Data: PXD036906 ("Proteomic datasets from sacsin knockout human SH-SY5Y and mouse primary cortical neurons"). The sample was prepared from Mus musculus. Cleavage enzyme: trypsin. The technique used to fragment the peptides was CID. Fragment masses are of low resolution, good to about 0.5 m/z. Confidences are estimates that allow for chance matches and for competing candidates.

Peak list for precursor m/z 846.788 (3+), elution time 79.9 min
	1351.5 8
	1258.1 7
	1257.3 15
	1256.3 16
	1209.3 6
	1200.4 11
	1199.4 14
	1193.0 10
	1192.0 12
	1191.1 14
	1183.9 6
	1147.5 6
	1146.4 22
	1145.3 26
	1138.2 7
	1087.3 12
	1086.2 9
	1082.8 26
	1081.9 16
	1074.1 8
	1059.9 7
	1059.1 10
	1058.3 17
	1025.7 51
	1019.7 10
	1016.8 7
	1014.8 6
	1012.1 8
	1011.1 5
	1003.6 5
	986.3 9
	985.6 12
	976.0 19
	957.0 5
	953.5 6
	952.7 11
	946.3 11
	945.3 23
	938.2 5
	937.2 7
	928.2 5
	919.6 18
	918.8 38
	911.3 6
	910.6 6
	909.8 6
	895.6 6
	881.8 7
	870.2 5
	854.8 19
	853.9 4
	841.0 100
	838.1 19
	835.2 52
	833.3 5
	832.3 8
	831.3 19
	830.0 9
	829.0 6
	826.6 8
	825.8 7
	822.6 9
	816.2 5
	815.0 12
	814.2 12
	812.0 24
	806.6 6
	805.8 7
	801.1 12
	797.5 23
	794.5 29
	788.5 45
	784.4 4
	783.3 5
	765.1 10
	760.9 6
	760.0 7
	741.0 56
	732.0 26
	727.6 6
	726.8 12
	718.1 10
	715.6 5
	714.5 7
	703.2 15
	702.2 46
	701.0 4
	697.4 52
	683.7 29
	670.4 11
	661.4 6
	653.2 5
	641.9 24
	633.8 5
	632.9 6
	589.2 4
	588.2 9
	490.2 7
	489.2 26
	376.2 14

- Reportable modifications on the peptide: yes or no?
  Yes; a TMT 6/10/11-plex tag on the N-terminus and a TMT 6/10/11-plex tag on K19.

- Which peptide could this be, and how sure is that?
  [TMT6plex]-QQSEPASELGHSLNENVLK[TMT6plex] 0.99

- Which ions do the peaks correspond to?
  y1 = 376.2; y2 = 489.2; y2 iso1 = 490.2; y3 = 588.2; y3 iso1 = 589.2; y9++ = 641.9; y10++ = 670.4; b11++ = 697.4; y4 or b4 = 702.2; y11++ = 726.8; b12++ = 741.0; b13-H2O++ or b13-NH3++ = 788.5; b13++ = 797.5; y5-NH3 = 814.2; y5 = 831.3; y5 iso1 = 832.3; y13++ = 835.2; parent-H2O+++ = 841.0; y15++ or b15++ = 918.8; y6-NH3 = 928.2; y6 = 945.3; y6 iso1 = 946.3; b16++ = 976.0; b17++ = 1025.7; y7 = 1058.3; y7 iso1 = 1059.1; b18++ or y18-H2O++ = 1081.9; b8 = 1086.2; y8 = 1145.3; y8 iso1 = 1146.4; b9 = 1199.4; b9 iso1 = 1200.4; b10 = 1256.3; b10 iso1 = 1257.3

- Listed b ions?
  b8, b9, b10, b11, b12, b13, b16 and b17.

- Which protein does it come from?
  ADP-ribosylation factor GTPase-activating protein 1 (Arfgap1, V9GXM1), residues 245 to 263.

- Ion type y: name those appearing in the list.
  y1, y2, y3, y5, y6, y7, y8, y9, y10, y11 and y13.

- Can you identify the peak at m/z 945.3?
  m/z 945.3: y6, the last 6 residues (NENVLK), charge 1+.